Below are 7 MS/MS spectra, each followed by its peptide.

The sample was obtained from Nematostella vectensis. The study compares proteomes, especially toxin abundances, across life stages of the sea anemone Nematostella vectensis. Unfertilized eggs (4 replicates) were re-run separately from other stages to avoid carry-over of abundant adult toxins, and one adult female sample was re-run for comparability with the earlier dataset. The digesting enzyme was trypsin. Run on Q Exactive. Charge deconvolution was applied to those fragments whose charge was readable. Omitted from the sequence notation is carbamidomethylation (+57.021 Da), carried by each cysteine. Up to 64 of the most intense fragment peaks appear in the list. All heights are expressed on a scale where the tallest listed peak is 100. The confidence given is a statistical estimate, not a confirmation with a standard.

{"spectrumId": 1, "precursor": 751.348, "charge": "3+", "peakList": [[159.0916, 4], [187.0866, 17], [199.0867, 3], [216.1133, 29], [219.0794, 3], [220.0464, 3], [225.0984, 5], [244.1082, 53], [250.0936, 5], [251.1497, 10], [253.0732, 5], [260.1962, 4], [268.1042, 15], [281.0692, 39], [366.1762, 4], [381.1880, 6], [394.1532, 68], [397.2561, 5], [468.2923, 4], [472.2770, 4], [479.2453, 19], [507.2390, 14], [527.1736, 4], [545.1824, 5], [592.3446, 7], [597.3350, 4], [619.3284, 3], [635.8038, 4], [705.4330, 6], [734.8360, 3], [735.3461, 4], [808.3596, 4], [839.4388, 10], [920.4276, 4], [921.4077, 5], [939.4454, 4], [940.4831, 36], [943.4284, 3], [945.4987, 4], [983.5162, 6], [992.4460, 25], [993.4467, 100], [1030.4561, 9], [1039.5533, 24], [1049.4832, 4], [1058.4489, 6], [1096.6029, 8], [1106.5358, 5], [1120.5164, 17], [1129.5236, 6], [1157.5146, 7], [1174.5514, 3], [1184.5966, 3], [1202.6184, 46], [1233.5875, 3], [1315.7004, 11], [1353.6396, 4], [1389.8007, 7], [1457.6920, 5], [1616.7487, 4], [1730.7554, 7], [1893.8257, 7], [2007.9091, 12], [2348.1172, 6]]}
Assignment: GWMSSDDGTIYVTNQEAHIK, 98%
PTMs: none
Calculated monoisotopic mass: 2251.0215 Da
Matched intensity: 31%
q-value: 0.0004
Neutral mass: 2251.022 Da
Order not shown by the fragments: G1-W2, S4-T9, N14-Q15, I19-K20
Peak labels:
159.0916 → immonium W
216.1133 → a2+
244.1082 → b2+
260.1962 → y2+
397.2561 → y3+
468.2923 → y4+
597.3350 → y5+
839.4388 → y7+
939.4454 → y17++
940.4831 → y8+
1039.5533 → y9+
1184.5966 → y10-H2O+
1202.6184 → y10+
1315.7004 → y11+

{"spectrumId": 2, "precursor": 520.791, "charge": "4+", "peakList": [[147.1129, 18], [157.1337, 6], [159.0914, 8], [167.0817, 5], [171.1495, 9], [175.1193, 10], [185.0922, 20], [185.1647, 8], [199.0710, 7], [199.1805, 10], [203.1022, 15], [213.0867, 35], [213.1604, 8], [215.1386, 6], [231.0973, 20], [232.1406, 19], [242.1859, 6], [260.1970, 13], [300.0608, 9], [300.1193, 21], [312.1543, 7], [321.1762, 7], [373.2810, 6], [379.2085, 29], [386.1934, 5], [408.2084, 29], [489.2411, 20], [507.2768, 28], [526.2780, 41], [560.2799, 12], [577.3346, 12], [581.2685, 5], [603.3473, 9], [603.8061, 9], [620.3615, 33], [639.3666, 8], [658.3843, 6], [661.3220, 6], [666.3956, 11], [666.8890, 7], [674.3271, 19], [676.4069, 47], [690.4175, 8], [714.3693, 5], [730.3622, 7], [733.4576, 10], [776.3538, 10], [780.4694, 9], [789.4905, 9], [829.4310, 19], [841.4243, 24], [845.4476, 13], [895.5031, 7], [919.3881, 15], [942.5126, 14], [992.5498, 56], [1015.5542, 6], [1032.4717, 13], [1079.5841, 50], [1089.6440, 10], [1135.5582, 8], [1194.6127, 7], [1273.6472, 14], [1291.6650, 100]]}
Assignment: TKIVYALPDSPDGNHVLLK, 98%
PTMs: none
Calculated monoisotopic mass: 2079.1364 Da
Matched intensity: 35%
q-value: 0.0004
Neutral mass: 2079.135 Da
Order not shown by the fragments: T1-A6, G13-V16
Peak labels:
147.1129 → y1+
242.1859 → y2-H2O+
260.1970 → y2+
300.1193 → int(PDS)
373.2810 → y3+
676.4069 → b6+
780.4694 → y7+
789.4905 → b7+
895.5031 → y8+
992.5498 → y9+
1079.5841 → y10+
1194.6127 → y11+
1273.6472 → y12-H2O+
1291.6650 → y12+

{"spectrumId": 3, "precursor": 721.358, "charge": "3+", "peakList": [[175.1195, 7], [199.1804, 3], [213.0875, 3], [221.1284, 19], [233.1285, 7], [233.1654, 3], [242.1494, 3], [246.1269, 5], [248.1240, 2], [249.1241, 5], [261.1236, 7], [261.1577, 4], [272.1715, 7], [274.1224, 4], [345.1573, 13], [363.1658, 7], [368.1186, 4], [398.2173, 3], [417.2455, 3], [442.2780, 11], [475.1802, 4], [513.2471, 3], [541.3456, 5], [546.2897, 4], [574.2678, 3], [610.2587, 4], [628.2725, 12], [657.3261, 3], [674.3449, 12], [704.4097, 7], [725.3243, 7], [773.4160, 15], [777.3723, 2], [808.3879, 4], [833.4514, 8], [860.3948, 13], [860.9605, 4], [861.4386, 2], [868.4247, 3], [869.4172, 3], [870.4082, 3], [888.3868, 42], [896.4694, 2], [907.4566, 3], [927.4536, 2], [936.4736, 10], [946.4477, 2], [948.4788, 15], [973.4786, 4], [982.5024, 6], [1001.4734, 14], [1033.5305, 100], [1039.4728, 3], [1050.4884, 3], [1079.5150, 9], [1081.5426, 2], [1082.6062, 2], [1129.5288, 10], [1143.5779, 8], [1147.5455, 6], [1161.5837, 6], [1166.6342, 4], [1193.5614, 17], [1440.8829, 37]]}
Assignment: FLHDDPYIQPYVQEIER, 99%
PTMs: none
Calculated monoisotopic mass: 2161.0480 Da
Matched intensity: 58%
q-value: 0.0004
Neutral mass: 2161.052 Da
Order not shown by the fragments: F1-L2, I15-E16
Peak labels:
175.1195 → y1+
213.0875 → int(DP)
233.1285 → int(PY-CO)
233.1654 → a2+
242.1494 → int(IQ)
248.1240 → b4-H2O++
261.1236 → int(PY)
261.1577 → b2+
363.1658 → b6++
368.1186 → int(HDD)
398.2173 → b3+
417.2455 → y3+
513.2471 → b4+
546.2897 → y4+
610.2587 → b5-H2O+
628.2725 → b5+
657.3261 → y5-NH3+
674.3449 → y5+
725.3243 → b6+
773.4160 → y6+
860.3948 → a7+
888.3868 → b7+
936.4736 → y7+
973.4786 → a8+
1001.4734 → b8+
1033.5305 → y8+
1129.5288 → b9+
1143.5779 → y9-H2O+
1161.5837 → y9+

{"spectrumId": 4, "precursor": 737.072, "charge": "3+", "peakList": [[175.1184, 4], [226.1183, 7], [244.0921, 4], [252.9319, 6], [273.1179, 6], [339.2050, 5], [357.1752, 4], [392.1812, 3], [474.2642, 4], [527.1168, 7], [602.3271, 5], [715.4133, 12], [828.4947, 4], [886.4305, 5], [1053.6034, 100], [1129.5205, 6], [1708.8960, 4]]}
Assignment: GNTLLQGMDILPQLLQAVER, 90%
PTMs: none
Calculated monoisotopic mass: 2208.1936 Da
Matched intensity: 79%
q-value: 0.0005
Neutral mass: 2208.194 Da
Order not shown by the fragments: G1-T3, L4-L11, P12-Q13, A17-E19
Peak labels:
175.1184 → y1+
226.1183 → int(PQ)
273.1179 → b3+
339.2050 → int(LPQ)
474.2642 → y4+
602.3271 → y5+
715.4133 → y6+
828.4947 → y7+
1053.6034 → y9+

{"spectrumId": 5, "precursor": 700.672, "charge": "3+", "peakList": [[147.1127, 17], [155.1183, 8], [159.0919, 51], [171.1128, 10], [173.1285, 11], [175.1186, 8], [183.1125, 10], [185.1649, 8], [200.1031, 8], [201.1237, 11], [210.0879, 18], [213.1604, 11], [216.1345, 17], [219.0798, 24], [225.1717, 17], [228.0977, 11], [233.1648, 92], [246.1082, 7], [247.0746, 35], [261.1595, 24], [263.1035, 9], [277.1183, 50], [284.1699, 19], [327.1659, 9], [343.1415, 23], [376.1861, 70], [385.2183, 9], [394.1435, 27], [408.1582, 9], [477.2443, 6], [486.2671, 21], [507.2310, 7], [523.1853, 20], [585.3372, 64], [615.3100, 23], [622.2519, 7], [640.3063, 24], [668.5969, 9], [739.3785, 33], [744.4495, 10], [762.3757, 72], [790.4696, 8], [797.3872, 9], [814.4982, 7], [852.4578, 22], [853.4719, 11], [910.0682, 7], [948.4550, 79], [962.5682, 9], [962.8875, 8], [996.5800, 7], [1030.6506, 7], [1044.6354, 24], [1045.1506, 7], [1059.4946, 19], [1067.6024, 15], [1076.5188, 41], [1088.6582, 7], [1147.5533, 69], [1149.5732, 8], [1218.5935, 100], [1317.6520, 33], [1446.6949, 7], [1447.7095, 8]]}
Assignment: IFDMFEVAAQWFETTHK, 90%
PTMs: none
Calculated monoisotopic mass: 2098.9822 Da
Matched intensity: 67%
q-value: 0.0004
Neutral mass: 2098.994 Da
Order not shown by the fragments: I1-F2
Peak labels:
147.1127 → y1+
159.0919 → immonium W
171.1128 → int(VA)
200.1031 → int(AQ)
219.0798 → int(DM-CO)
233.1648 → a2+
247.0746 → int(DM)
261.1595 → b2+
263.1035 → int(FD)
277.1183 → int(FE)
284.1699 → y2+
376.1861 → b3+
385.2183 → y3+
394.1435 → int(FDM)
408.1582 → int(MFE)
486.2671 → y4+
507.2310 → b4+
523.1853 → int(DMFE)
615.3100 → y5+
762.3757 → y6+
797.3872 → y13++
948.4550 → y7+
1059.4946 → y8-NH3+
1076.5188 → y8+
1147.5533 → y9+
1218.5935 → y10+
1317.6520 → y11+
1446.6949 → y12+
1447.7095 → y12+ isotope

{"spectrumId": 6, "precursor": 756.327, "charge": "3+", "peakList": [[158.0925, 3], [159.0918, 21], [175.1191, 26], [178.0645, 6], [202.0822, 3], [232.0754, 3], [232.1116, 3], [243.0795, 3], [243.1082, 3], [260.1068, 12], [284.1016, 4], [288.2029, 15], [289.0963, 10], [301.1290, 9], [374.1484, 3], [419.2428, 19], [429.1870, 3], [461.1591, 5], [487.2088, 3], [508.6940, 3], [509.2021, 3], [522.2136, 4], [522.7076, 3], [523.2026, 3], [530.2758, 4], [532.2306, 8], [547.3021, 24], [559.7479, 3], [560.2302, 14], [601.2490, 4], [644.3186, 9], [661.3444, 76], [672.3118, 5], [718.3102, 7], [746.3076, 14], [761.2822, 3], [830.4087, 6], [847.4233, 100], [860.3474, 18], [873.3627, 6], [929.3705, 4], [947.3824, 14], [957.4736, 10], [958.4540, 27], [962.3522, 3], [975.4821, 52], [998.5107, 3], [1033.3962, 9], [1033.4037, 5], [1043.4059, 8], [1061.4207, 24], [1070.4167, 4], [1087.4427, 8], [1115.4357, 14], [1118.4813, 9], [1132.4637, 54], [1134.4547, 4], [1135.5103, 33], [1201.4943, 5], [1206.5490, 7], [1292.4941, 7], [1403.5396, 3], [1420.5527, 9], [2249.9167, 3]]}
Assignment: VCYHWNSNACQWNQMIR, 99%
PTMs: only the fixed ones
Calculated monoisotopic mass: 2265.9619 Da
Matched intensity: 87%
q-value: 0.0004
Neutral mass: 2265.959 Da
Order not shown by the fragments: V1-C2, Y3-H4
Peak labels:
158.0925 → y1-NH3+
159.0918 → immonium W
175.1191 → y1+
202.0822 → int(NS)
232.0754 → int(AC)
232.1116 → a2+
243.1082 → int(NQ)
260.1068 → b2+
288.2029 → y2+
289.0963 → int(CQ)
301.1290 → int(YH)
374.1484 → int(NQM)
419.2428 → y3+
429.1870 → int(QWN)
461.1591 → int(CYH)
487.2088 → int(YHW)
522.2136 → b8-H2O++
522.7076 → b8-NH3++
530.2758 → y4-NH3+
532.2306 → a4+
547.3021 → y4+
559.7479 → y8-NH3++
560.2302 → b4+
601.2490 → int(YHWN)
644.3186 → y5-NH3+
661.3444 → y5+
718.3102 → a5+
746.3076 → b5+
847.4233 → y6+
860.3474 → b6+
929.3705 → b7-H2O+
947.3824 → b7+
958.4540 → y7-NH3+
975.4821 → y7+
1043.4059 → b8-H2O+
1061.4207 → b8+
1115.4357 → b9-NH3+
1118.4813 → y8-NH3+
1132.4637 → b9+
1135.5103 → y8+
1206.5490 → y9+
1292.4941 → b10+
1420.5527 → b11+

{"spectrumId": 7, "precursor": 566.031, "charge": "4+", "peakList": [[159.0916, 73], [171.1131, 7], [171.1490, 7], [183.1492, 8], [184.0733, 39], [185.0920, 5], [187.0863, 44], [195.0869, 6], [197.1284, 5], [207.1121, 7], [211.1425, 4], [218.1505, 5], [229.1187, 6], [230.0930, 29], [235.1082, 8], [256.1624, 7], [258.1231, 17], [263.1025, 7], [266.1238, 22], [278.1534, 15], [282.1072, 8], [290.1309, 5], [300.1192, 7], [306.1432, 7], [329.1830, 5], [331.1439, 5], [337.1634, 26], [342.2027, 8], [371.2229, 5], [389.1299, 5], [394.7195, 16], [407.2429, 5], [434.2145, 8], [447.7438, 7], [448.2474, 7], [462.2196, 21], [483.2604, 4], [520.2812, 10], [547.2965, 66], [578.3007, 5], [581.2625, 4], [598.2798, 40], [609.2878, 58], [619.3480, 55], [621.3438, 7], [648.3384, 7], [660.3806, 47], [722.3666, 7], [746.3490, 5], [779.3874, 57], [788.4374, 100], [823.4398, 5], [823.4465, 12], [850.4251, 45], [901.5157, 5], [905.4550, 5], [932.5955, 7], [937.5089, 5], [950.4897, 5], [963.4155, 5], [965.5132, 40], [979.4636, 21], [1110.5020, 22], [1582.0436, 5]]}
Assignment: GHAAPILYAAWMEAGLFDEAK, 99%
PTMs: none
Calculated monoisotopic mass: 2260.0987 Da
Matched intensity: 56%
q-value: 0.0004
Neutral mass: 2260.095 Da
Order not shown by the fragments: G1-H2, D18-E19, A20-K21
Peak labels:
159.0916 → immonium W
171.1131 → int(GL)
183.1492 → int(PI-CO)
195.0869 → b2+
207.1121 → int(YA-CO)
211.1425 → int(PI)
218.1505 → y2+
235.1082 → int(YA)
258.1231 → int(AW)
263.1025 → int(FD)
266.1238 → b3+
306.1432 → int(YAA)
329.1830 → y3-H2O+
337.1634 → b4+
434.2145 → b5+
447.7438 → b9++
448.2474 → b9++ isotope
462.2196 → y4+
483.2604 → b10++
547.2965 → b6+
609.2878 → y5+
660.3806 → b7+
722.3666 → y6+
779.3874 → y7+
823.4465 → b8+
850.4251 → y8+
905.4550 → y16-H2O++
965.5132 → b10+
979.4636 → y9+
1110.5020 → y10+